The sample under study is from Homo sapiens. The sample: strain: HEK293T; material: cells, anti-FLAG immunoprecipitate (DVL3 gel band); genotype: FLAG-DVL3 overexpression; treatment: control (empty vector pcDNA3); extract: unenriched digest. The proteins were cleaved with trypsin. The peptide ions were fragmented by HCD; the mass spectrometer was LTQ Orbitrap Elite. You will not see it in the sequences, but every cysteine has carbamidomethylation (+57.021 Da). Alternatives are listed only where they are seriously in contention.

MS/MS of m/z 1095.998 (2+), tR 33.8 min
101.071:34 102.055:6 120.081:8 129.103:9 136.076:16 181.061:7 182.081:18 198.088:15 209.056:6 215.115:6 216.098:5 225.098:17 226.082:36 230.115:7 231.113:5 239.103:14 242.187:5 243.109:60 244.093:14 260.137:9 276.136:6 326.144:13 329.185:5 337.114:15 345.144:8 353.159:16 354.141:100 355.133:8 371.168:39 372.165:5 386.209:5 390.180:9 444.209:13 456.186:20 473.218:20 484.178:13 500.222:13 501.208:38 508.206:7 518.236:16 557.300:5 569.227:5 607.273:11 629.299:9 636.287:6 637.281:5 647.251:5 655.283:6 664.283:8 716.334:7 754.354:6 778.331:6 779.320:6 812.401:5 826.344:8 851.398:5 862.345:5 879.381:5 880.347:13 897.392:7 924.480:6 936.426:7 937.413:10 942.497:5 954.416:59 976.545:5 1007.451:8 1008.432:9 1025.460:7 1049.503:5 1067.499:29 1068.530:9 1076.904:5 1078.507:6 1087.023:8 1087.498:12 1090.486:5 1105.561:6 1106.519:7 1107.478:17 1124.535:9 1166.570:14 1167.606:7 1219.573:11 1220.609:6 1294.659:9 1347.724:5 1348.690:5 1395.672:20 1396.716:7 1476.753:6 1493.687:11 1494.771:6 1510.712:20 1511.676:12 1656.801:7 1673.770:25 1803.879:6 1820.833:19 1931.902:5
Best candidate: QNQFYDTQVIKQENESGY
How sure: secure, 99%
Other contenders: none in contention
PTMs: none; Formula: C95H139N25O35; Monoisotopic mass: 2189.9865 Da; Cleavages seen: 10 of 17; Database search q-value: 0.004; Precursor neutral mass: 2189.981 Da; Termini: one end was not made by the enzyme; Residues whose order the peaks leave open: Q1-N2, T7-Q8, K11-S16
Labelled peaks: 354.14 [b3-NH3] | 243.11 [b2] | 954.42 [y8] | 371.17 [b3] | 501.21 [b4-NH3] | 226.08 [b2-NH3] | 101.07 [a1] | 1067.50 [y9] | 1673.77 [y14] | 1395.67 [y12] | 1510.71 [y13] | 1820.83 [y15] | 182.08 [y1] | 1107.48 [b9-NH3] | 225.10 [b2-H2O] | 353.16 [b3-H2O] | 518.24 [b4] | 136.08 [immonium Y] | 239.10 [y2] | 1166.57 [y10] | 244.09 [internal EN] | 444.21 [internal DTQV] | 880.35 [b7-NH3] | 500.22 [b4-H2O] | 1219.57 [b10-H2O] | 1493.69 [y13-NH3] | 390.18 [internal NQF] | 120.08 [immonium F] | 345.14 [internal DTQ] | 230.12 [internal TQ] | 508.21 [internal YDTQ] | 102.06 [immonium E] | 215.12 [a2] | 276.14 [internal QF] | 242.19 [internal IK] | 216.10 [internal EN-CO] | 329.19 [internal TQV]